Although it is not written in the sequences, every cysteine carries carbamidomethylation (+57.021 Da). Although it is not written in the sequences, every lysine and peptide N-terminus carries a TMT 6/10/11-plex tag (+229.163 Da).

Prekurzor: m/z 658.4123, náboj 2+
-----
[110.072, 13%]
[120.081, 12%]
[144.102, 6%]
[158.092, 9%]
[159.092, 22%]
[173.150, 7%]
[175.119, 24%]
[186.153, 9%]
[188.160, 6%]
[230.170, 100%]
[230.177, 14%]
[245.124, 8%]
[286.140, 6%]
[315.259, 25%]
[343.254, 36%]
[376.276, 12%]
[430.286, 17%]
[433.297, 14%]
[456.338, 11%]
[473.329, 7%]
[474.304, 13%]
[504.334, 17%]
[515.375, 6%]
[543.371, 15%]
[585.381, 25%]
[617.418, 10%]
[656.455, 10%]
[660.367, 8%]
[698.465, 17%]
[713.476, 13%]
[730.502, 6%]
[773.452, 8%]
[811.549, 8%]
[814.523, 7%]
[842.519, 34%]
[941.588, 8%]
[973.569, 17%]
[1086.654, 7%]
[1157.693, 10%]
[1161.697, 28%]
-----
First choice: LSIIGEVLSR
Confidence: firm
Precursor mass error: +2.0 ppm; Share of listed intensity explained: 58%; Bond coverage: 8 of 9; Organism: Homo sapiens; Order taken from the database: L8-S9
Annotation:
y1: 175.119
y4: 474.304
y6: 660.367
y7: 773.452
y9: 973.569
b1: 343.254
b2: 430.286
b3: 543.371
b4: 656.455
b5: 713.476
b6: 842.519
b7: 941.588
y1-17: 158.092
y2-17: 245.124
a1: 315.259
a3: 515.375
a6: 814.523
internal-GEV: 286.140
whole tag: 230.170

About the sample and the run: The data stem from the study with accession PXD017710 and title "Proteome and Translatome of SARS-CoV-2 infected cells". Species of origin: Homo sapiens. Experimental condition: run type: fraction series; material: cells; fraction: 7. Digested with trypsin. Recorded with HCD fragmentation (instrument: Q Exactive HF).